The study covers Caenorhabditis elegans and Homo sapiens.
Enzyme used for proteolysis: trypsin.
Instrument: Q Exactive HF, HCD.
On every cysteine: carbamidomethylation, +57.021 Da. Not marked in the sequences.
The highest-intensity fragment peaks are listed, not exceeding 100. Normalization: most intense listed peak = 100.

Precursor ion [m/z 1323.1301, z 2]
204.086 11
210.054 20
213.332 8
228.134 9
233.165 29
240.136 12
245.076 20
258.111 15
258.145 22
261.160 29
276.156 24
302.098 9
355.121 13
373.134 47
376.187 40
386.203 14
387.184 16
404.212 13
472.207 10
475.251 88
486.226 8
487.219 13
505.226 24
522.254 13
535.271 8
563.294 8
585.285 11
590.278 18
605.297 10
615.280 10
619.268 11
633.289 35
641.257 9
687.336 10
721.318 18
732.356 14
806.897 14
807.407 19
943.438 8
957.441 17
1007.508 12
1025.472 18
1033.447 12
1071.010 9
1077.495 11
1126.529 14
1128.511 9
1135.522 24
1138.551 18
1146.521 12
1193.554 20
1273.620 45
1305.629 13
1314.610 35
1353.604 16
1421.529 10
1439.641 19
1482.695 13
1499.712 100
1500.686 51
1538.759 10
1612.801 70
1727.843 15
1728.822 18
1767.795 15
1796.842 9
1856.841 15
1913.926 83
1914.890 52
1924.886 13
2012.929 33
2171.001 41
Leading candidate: FLDEQVGEDLPEPVRAEMDAQEK
Confidence: 99%
Chemical formula: C113H177N29O42S
Monoisotopic mass: 2644.2327 Da
Share of listed intensity explained: 64%
Bonds covered: 16 of 22
Protein: Phosphoenolpyruvate carboxykinase [GTP] (pck-2, O02286)
Taxon: Caenorhabditis elegans
Precursor neutral mass: 2644.246 Da
Order not shown by the fragments: F1-L2, P11-E12, P13-V14, R15-E17, E22-K23
Matched peaks: 276.156 y2, 404.212 y3, 475.251 y4, 590.278 y5, 721.318 y6, 1077.495 y9, 1273.620 y11, 1499.712 y13, 1612.801 y14, 806.897 y14(2+), 1727.843 y15, 1856.841 y16, 957.441 y17(2+), 2012.929 y18, 1071.010 y19(2+), 1135.522 y20(2+), 261.160 b2, 376.187 b3, 505.226 b4, 633.289 b5, 732.356 b6, 1033.447 b9, 1146.521 b10, 2171.001 b19, 258.145 y2-H2O, 386.203 y3-H2O, 387.184 y3-NH3, 1482.695 y13-NH3, 1126.529 y20-H2O(2+), 487.219 b4-H2O, 615.280 b5-H2O, 1128.511 b10-H2O, 233.165 a2, 605.297 a5, 1314.610 parent-NH3(2+), 228.134 QV internal, 245.076 DE internal, 258.111 EQ internal, 302.098 GED internal, 373.134 DEQ internal